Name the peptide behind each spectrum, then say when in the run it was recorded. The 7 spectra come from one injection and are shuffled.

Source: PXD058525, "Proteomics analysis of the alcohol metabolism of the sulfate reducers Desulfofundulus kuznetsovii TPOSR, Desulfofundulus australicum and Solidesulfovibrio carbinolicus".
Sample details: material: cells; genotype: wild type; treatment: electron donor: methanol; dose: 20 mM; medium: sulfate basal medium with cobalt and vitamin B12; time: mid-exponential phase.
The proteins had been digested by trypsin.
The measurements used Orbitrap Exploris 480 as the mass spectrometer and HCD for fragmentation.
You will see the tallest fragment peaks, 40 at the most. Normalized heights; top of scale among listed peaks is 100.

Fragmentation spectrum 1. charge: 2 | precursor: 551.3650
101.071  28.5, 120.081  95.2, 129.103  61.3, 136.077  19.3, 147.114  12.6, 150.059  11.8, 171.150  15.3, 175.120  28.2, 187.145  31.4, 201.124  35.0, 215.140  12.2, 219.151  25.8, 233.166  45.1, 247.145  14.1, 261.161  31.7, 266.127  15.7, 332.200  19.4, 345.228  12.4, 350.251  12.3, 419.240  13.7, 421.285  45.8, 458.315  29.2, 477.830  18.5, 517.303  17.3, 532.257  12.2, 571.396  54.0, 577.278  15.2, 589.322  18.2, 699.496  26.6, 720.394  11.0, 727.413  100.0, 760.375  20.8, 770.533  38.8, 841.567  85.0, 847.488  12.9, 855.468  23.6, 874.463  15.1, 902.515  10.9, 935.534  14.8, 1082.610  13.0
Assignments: {"F immonium": 120.081, "y1": 175.120, "a2": 233.166, "b2": 261.161, "b3": 332.200, "y3": 345.228, "y6^2": 350.251, "y8^2": 421.285, "y4": 458.315, "y9^2": 477.830, "y5": 571.396, "y6": 699.496, "y7": 770.533, "y8": 841.567}
Peptide: FLAAKILLGR - secure, 99%
tR = 30.6 min

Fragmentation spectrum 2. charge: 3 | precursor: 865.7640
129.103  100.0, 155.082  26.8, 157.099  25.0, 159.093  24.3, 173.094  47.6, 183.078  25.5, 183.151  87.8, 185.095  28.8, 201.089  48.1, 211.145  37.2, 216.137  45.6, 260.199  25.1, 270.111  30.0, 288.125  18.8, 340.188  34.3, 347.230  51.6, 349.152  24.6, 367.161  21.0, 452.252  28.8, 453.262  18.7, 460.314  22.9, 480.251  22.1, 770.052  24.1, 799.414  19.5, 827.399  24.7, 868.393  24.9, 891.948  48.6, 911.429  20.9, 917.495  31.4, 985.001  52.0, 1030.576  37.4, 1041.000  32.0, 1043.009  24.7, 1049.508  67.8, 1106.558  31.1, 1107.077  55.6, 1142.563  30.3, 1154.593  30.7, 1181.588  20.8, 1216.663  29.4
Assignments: {"W immonium": 159.093, "a2": 173.094, "b2-18": 183.078, "int PI-28": 183.151, "b2": 201.089, "int PI": 211.145, "int SK": 216.137, "y2": 260.199, "b3-18": 270.111, "int PIE": 340.188, "y3": 347.230, "b4-18": 367.161, "y4": 460.314, "b5-18": 480.251, "y18^3": 770.052, "y14^2": 891.948, "y8": 917.495, "y15^2": 985.001, "y9": 1030.576, "y16-17^2": 1041.000, "y16^2": 1049.508, "y18^2": 1154.593, "y10": 1216.663}
Peptide: EASPIEWWDQHWIDDNILSKL - secure, 99%
tR = 55.5 min

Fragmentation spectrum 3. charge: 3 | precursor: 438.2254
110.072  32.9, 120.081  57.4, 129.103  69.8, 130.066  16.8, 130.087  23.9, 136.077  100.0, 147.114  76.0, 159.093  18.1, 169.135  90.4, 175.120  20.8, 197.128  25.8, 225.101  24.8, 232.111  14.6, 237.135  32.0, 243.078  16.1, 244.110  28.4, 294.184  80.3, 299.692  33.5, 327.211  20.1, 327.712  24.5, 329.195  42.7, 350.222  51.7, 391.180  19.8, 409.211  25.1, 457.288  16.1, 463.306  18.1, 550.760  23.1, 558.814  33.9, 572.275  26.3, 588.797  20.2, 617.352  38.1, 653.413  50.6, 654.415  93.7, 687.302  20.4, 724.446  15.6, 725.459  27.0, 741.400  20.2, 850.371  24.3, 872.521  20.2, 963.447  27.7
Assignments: {"H immonium": 110.072, "F immonium": 120.081, "y1-18": 129.103, "y1-17": 130.087, "Y immonium": 136.077, "y1": 147.114, "int VH": 237.135, "y2": 294.184, "b3": 350.222, "y3": 409.211, "b4": 463.306, "y8^2": 550.760, "y4": 572.275, "y5": 687.302, "b6": 741.400, "y6": 850.371, "y7": 963.447}
Peptide: LVHLYDYDFK - secure, 99%
tR = 28.2 min

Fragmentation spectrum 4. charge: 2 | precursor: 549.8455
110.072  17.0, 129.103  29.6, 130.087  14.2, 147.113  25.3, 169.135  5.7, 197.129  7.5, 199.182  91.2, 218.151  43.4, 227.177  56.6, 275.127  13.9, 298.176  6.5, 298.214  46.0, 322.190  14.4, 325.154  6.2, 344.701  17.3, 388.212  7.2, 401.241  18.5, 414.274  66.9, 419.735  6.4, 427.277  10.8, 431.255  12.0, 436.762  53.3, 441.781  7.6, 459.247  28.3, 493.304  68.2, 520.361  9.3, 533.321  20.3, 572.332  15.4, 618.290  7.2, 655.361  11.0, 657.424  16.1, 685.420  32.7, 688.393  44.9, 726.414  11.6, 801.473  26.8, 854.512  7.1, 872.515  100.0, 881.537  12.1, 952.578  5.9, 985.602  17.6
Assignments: {"H immonium": 110.072, "y1-18": 129.103, "y1-17": 130.087, "y1": 147.113, "int PV-28": 169.135, "int PV": 197.129, "a2": 199.182, "y2": 218.151, "b2": 227.177, "int HH": 275.127, "b3": 298.214, "int ALH": 322.190, "y6^2": 344.701, "int LHH": 388.212, "y7^2": 401.241, "y4": 414.274, "y8^2": 436.762, "int ALHH": 459.247, "y9^2": 493.304, "a6": 657.424, "b6": 685.420, "y6": 688.393, "y7": 801.473, "y8": 872.515, "b8": 881.537, "b9": 952.578, "y9": 985.602}
Peptide: ILALHHPVAK - secure, 99%
tR = 12.6 min

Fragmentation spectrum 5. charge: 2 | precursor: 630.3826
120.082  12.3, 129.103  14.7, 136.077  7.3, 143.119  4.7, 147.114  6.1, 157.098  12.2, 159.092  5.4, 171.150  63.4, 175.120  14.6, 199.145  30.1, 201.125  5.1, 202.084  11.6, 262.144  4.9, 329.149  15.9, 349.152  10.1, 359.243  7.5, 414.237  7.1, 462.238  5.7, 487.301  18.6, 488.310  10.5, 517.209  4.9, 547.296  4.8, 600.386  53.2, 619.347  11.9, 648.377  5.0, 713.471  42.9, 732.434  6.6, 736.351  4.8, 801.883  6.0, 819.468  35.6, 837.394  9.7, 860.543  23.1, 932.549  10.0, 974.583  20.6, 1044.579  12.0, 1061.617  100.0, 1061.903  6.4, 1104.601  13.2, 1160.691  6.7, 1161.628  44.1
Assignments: {"F immonium": 120.082, "a2": 171.150, "y1": 175.120, "b2": 199.145, "int SN": 202.084, "int SNF": 349.152, "y3": 359.243, "int SNFI": 462.238, "y4": 487.301, "b5": 547.296, "y5": 600.386, "y6": 713.471, "y7": 860.543, "y8": 974.583, "y9-17": 1044.579, "y9": 1061.617, "y10": 1160.691}
Peptide: VVSNFIIQALR - secure, 99%
Likely interfering peptide: VGGDISIMLLDK [z=2] - y1 147.114, b2 157.098, b4 329.149, y4 488.310, y6 732.434, y7 819.468, y8 932.549, y10 1104.601, y11 1161.628
tR = 38.7 min

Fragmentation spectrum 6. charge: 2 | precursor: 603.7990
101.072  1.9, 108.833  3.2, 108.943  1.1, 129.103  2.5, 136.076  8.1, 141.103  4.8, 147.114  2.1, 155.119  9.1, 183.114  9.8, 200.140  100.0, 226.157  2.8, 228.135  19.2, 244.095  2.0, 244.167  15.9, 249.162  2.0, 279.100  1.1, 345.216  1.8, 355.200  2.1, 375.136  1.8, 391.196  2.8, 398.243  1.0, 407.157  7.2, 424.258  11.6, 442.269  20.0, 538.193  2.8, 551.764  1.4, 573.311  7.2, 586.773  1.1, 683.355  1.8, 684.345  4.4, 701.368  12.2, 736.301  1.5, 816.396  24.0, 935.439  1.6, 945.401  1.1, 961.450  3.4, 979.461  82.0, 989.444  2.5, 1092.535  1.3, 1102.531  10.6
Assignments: {"Q immonium": 101.072, "y1-18": 129.103, "Y immonium": 136.076, "y1": 147.114, "a2": 200.140, "y2-18": 226.157, "b2": 228.135, "int DQ": 244.095, "y2": 244.167, "int YD": 279.100, "y3": 345.216, "int DQM": 375.136, "b3": 391.196, "int YDQ": 407.157, "y4-18": 424.258, "y4": 442.269, "y5": 573.311, "y6-18": 683.355, "y6-17": 684.345, "y6": 701.368, "y7": 816.396, "y8-18": 961.450, "y8": 979.461, "y9": 1092.535}
Peptide: NIYDQMPTPK - secure, 99%
tR = 23.6 min

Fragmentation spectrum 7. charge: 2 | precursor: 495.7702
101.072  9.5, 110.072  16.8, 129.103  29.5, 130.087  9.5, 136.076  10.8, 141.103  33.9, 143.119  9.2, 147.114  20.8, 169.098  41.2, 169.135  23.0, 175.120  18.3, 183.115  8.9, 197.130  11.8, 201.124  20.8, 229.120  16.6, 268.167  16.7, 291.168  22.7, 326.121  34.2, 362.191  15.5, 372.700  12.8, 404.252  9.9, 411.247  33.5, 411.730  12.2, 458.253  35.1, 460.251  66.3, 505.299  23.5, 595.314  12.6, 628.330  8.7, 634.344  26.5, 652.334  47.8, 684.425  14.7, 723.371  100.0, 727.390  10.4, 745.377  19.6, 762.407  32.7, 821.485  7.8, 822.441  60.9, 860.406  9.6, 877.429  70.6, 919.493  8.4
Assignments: {"H immonium": 110.072, "a2": 141.103, "b2": 169.098, "int PV-28": 169.135, "y1": 175.120, "int PV": 197.130, "b3": 268.167, "y6^2": 362.191, "y3": 458.253, "y8^2": 460.251, "y4": 595.314, "y5": 652.334, "y6": 723.371, "y7": 822.441, "y8": 919.493}
Peptide: APVAGHPWR - secure, 99%
Likely interfering peptide: IDQETLSGK [z=2] - y1 147.114, b2 229.120, y3 291.168, y4 404.252, y5 505.299, y6 634.344, y7 762.407, y8 877.429
tR = 13.4 min